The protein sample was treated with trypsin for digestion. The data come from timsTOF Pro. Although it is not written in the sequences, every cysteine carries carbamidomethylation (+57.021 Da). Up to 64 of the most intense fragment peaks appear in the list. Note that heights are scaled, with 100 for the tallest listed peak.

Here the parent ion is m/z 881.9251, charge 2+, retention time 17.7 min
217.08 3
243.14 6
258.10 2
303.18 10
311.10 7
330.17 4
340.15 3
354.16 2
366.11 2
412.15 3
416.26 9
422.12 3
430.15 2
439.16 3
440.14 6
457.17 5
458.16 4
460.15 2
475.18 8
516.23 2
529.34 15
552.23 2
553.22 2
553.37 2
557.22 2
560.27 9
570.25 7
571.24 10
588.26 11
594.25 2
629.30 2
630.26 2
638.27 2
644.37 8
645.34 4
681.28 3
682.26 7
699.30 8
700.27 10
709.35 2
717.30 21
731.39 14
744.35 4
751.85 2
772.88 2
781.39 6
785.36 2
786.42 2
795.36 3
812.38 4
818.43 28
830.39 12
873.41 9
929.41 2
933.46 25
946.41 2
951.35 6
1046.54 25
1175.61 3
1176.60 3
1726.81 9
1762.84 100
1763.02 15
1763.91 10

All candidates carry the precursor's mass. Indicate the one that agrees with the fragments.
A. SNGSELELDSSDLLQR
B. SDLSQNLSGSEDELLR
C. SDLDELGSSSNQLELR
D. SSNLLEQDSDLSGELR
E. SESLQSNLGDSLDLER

A, peptide SNGSELELDSSDLLQR. The b and y ions that match come to 13 for A, 0 for B, 0 for C, 1 for D and 1 for E.

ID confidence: 0.99
Matched peaks: 217.08 is int(SE), 303.18 is y2, 416.26 is y3, 457.17 is b5-H2O, 475.18 is b5, 529.34 is y4, 560.27 is a6, 570.25 is b6-H2O, 571.24 is b6-NH3, 588.26 is b6, 644.37 is y5, 699.30 is b7-H2O, 700.27 is b7-NH3, 709.35 is y12 2+, 717.30 is b7, 731.39 is y6, 812.38 is b8-H2O, 818.43 is y7, 830.39 is b8, 873.41 is prec-NH3 2+, 933.46 is y8, 1046.54 is y9, 1762.84 is prec